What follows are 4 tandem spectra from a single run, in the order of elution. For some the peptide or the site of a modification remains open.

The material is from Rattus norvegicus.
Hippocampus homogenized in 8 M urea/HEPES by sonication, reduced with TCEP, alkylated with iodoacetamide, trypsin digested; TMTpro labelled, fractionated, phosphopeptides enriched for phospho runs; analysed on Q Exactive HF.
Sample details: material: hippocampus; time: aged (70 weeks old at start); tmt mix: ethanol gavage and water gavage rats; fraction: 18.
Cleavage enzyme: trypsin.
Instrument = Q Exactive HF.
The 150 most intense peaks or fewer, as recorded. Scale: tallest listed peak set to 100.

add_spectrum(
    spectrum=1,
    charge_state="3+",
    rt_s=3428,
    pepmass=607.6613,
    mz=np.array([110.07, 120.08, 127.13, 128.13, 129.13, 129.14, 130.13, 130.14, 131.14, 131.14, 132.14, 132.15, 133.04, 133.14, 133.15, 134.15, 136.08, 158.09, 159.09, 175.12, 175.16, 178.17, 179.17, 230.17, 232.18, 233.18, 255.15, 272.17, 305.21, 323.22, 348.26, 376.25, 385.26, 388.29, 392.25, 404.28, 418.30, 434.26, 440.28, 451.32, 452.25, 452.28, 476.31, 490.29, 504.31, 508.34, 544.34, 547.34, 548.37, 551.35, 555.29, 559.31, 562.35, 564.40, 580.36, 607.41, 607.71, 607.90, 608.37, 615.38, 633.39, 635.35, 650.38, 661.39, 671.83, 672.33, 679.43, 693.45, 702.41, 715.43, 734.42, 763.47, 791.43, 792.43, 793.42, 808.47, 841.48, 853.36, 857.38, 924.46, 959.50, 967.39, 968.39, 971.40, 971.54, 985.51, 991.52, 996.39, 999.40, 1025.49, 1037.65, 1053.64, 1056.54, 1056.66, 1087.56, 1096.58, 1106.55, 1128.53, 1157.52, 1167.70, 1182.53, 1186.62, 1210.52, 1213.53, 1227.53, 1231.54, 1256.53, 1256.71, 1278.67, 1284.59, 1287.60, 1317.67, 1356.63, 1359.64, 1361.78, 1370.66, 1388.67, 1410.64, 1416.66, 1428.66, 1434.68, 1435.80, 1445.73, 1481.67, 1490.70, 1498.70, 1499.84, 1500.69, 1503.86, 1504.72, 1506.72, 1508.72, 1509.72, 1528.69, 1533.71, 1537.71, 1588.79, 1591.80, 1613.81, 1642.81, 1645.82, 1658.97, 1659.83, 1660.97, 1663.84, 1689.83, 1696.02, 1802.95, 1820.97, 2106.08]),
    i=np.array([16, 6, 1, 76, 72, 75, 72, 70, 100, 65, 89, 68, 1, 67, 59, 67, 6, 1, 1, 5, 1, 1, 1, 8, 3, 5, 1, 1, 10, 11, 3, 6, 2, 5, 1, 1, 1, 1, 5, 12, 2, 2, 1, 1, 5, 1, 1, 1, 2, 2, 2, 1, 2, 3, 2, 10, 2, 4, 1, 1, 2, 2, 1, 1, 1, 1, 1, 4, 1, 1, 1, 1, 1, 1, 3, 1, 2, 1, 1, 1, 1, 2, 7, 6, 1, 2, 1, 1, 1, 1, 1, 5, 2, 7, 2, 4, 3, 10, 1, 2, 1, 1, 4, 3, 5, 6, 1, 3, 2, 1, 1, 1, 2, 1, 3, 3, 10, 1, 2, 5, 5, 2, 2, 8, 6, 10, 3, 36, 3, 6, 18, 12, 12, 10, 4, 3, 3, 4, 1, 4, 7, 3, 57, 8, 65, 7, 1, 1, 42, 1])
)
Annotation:
- 451.32: y1 +K[+304.2071]
- 580.36: y2 +E
- 693.45: y3 +L
- 808.47: y4 +D
- 959.50: y5 +E[+21.9819]
- 1087.56: y6 +Q
- 1186.62: y7 +V
- 1317.67: y8 +M
- 1445.73: y9 +Q
- 376.25: b1 +[+304.2071]-A
- 504.31: b2 +Q
- 635.35: b3 +M
- 734.42: b4 +V
- 1128.53: b7 +QE[+21.9819]D
- 1370.66: b9 +LE
- 562.35: y2-H2O
- 348.26: a1
- 476.31: a2
- 1820.97: p
- 305.21: cleaved tag
- 127.13: tag reporter
- 128.13: tag reporter
- 129.13: tag reporter
- 129.14: tag reporter
- 130.13: tag reporter
- 130.14: tag reporter
- 131.14: tag reporter
- 131.14: tag reporter
- 132.14: tag reporter
- 132.15: tag reporter
- 133.14: tag reporter
- 133.15: tag reporter
- 134.15: tag reporter
Hits: {"[+304.2071]-AQMVQEDLEK[+304.2071] + a sodium ion in place of a proton (+21.982 Da) (site open)": 0.40}

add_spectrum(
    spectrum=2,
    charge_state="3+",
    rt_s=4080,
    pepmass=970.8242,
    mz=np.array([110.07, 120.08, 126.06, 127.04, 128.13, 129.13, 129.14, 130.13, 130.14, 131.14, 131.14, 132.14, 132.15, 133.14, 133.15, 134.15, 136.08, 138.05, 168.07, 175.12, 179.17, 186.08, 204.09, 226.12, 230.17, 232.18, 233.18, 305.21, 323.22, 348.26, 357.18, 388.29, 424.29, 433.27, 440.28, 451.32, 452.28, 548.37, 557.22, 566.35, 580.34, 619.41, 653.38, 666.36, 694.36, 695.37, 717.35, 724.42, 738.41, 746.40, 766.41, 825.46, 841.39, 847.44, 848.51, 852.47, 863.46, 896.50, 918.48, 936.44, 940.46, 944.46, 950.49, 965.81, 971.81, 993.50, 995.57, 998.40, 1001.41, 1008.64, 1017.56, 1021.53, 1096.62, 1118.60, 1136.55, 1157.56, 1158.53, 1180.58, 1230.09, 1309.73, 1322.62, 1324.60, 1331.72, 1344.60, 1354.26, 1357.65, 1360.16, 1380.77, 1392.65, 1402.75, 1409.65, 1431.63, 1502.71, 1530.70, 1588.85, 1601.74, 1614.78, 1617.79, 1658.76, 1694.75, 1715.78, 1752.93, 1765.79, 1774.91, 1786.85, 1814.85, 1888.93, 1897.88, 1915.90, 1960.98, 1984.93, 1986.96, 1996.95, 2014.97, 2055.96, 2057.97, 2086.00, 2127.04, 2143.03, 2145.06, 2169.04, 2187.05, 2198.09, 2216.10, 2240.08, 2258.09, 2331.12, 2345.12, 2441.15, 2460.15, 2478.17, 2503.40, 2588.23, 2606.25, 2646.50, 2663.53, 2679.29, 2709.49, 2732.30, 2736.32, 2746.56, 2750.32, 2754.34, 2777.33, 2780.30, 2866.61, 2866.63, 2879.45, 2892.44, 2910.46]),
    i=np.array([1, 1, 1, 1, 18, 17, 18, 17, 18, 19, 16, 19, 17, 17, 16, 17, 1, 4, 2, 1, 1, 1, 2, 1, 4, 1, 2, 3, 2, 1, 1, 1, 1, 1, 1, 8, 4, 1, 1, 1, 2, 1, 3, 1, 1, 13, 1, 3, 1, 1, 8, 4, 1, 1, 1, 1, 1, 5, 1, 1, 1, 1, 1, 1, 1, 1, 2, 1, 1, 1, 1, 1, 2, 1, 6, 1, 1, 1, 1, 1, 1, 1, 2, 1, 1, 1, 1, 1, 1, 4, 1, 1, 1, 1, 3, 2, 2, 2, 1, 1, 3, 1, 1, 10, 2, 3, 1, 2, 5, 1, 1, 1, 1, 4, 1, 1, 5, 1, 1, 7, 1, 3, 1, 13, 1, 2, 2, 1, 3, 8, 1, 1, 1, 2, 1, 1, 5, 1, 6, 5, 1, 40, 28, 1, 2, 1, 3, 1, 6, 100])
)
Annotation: no ion series assigned
Hits: no peptide assigned

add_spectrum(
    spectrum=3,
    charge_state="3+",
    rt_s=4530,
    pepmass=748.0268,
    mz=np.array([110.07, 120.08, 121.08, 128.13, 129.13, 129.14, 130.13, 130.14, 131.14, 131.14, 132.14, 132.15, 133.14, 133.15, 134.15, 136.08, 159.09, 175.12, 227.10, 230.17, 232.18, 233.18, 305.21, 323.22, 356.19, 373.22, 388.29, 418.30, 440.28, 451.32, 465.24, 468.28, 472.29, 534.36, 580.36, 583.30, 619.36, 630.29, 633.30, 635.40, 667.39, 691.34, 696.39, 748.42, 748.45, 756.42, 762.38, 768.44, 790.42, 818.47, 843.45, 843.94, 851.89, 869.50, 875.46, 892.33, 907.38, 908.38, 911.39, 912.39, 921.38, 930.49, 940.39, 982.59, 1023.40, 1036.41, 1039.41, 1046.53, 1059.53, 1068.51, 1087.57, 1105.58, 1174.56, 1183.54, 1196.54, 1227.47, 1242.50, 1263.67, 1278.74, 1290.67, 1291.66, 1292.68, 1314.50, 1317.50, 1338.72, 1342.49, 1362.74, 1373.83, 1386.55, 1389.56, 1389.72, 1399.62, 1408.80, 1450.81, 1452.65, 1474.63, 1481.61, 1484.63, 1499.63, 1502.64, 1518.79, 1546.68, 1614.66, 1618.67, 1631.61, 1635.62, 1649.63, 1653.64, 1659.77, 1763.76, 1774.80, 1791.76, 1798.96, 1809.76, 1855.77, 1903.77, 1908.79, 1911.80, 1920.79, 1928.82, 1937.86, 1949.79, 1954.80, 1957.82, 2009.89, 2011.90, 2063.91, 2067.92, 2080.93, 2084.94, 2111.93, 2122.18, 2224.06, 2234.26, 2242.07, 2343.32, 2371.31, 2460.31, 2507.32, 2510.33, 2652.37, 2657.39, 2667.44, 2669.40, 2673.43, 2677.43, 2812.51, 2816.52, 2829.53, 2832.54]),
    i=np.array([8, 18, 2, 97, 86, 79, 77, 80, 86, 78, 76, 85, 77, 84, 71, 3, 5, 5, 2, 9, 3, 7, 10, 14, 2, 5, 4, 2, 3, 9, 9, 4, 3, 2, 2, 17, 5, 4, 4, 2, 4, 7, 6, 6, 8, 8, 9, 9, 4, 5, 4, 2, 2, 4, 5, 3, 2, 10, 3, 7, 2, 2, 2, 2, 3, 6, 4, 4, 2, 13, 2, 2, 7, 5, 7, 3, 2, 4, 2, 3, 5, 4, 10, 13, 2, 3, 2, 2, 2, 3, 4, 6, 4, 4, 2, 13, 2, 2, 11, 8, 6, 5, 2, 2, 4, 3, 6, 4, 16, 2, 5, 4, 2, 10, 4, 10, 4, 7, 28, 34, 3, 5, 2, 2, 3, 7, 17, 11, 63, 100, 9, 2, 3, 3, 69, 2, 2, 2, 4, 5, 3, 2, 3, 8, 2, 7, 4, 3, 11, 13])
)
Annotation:
- 451.32: y1 +K[+304.2071]
- 580.36: y2 +E
- 667.39: y3 +S
- 768.44: y4 +T
- 1068.51: y6 +YD[+21.9819]
- 1183.54: y7 +D
- 1399.62: y9 +SE
- 1546.68: y10 +F
- 1659.77: y11 +L
- 1774.80: y12 +D
- 468.28: b1 +[+304.2071]-Y
- 583.30: b2 +D
- 696.39: b3 +L
- 843.45: b4 +F
- 930.49: b5 +S
- 1059.53: b6 +E
- 1174.56: b7 +D
- 1474.63: b9 +YD[+21.9819]
- 1791.76: b12 +TSE
- 440.28: a1
- 1763.76: a12
- 2242.07: p
- 120.08: imm(F)
- 136.08: imm(Y)
- 305.21: cleaved tag
- 128.13: tag reporter
- 129.13: tag reporter
- 129.14: tag reporter
- 130.13: tag reporter
- 130.14: tag reporter
- 131.14: tag reporter
- 131.14: tag reporter
- 132.14: tag reporter
- 132.15: tag reporter
- 133.14: tag reporter
- 133.15: tag reporter
- 134.15: tag reporter
- 121.08: imm(F) isotope
Hits: {"[+304.2071]-YDLFSEDYDTSEK[+304.2071] + a sodium ion in place of a proton (+21.982 Da) (site open)": 0.90}
Source protein: Synaptojanin-1 (Synj1, Q62910)

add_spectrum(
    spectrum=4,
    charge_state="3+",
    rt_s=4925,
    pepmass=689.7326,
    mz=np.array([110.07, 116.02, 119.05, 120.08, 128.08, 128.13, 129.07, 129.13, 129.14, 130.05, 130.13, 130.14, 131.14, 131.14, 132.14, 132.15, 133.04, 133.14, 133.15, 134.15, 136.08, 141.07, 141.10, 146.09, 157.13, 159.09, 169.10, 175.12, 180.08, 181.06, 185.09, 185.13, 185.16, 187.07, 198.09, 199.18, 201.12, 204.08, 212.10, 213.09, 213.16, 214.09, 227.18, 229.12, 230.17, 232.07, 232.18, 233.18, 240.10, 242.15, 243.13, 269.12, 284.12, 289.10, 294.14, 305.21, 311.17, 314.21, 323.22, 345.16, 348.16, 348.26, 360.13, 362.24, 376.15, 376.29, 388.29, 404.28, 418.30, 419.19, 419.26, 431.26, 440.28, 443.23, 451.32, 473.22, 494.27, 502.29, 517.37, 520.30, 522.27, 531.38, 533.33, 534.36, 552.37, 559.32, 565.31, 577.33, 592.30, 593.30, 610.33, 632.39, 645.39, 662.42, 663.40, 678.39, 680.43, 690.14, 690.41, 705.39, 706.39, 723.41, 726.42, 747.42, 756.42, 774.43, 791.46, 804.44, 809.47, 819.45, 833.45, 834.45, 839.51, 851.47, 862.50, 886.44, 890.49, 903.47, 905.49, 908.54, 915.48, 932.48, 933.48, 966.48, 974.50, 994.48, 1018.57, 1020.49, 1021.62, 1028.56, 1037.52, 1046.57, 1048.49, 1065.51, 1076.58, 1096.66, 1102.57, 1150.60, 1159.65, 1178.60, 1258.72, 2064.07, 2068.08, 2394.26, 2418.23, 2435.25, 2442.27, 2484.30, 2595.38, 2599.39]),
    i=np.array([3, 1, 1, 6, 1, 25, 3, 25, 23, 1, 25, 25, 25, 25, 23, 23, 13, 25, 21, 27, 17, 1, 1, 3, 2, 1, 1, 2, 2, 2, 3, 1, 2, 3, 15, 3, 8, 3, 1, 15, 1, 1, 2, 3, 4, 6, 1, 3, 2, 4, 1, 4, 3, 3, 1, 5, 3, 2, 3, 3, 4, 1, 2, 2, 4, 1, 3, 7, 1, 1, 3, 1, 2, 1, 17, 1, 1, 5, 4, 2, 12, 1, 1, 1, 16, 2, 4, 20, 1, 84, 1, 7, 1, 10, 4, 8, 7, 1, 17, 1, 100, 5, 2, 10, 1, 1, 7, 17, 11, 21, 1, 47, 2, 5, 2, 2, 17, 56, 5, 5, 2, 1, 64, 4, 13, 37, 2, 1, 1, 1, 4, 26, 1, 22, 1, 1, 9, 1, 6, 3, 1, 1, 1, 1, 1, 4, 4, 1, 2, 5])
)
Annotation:
- 451.32: y1 +K[+304.2071]
- 552.37: y2 +T
- 680.43: y3 +Q
- 809.47: y4 +Q[+0.9840]
- 908.54: y5 +V
- 1021.62: y6 +L
- 404.28: b1 +[+304.2071]-V
- 517.37: b2 +L
- 632.39: b3 +D
- 747.42: b4 +D
- 804.44: b5 +G
- 933.48: b6 +E
- 1046.57: b7 +L
- 1159.65: b8 +L
- 1258.72: b9 +V
- 534.36: y2-H2O
- 662.42: y3-H2O
- 663.40: y3-NH3
- 791.46: y4-H2O
- 915.48: b6-H2O
- 1028.56: b7-H2O
- 376.29: a1
- 905.49: a6
- 1018.57: a7
- 305.21: cleaved tag
- 128.13: tag reporter
- 129.13: tag reporter
- 129.14: tag reporter
- 130.13: tag reporter
- 130.14: tag reporter
- 131.14: tag reporter
- 131.14: tag reporter
- 132.14: tag reporter
- 132.15: tag reporter
- 133.14: tag reporter
- 133.15: tag reporter
- 134.15: tag reporter
Hits: {"[+304.2071]-VLDDGELLVQ[+0.9840]QTK[+304.2071]": 0.99}
Source protein: Vesicle-fusing ATPase (Nsf, Q9QUL6)
Residues the ladder does not order: none